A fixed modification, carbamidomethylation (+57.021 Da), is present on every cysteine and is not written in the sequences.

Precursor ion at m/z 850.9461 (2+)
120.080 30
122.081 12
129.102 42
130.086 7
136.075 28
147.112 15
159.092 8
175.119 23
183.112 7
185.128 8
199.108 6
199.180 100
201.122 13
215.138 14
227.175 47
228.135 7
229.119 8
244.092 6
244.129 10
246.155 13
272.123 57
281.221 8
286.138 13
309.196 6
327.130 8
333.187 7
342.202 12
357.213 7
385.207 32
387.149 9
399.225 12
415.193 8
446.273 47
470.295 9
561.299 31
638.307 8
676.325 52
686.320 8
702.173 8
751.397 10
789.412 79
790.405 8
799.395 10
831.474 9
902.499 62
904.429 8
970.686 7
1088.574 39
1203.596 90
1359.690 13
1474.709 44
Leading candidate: LLDGVDWLIDDIASR
Conf.: confident
Modifications: none
Theoretical neutral mass: 1699.8781 Da
Error: -0.3 ppm
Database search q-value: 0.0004
Order not fixed by the main ion series: A13-S14
Interpreted peaks:
175.119: y1
333.187: y3
446.273: y4
561.299: y5
676.325: y6
789.412: y7
902.499: y8
1088.574: y9
1203.596: y10
1359.690: y12
1474.709: y13
227.175: b2
342.202: b3
399.225: b4
799.395: b7
199.180: a2
185.128: internal IA
201.122: internal LD-CO
229.119: internal LD
272.123: internal DGV
286.138: internal LDG
385.207: internal LDGV
387.149: internal DGVD
159.092: immonium W

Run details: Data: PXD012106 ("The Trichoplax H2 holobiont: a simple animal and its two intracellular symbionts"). Taxon: Trichoplax sp. H2. Conditions of this sample: material: whole animals. Digestion enzyme: trypsin. The spectra come from Q Exactive, and fragmentation was by HCD.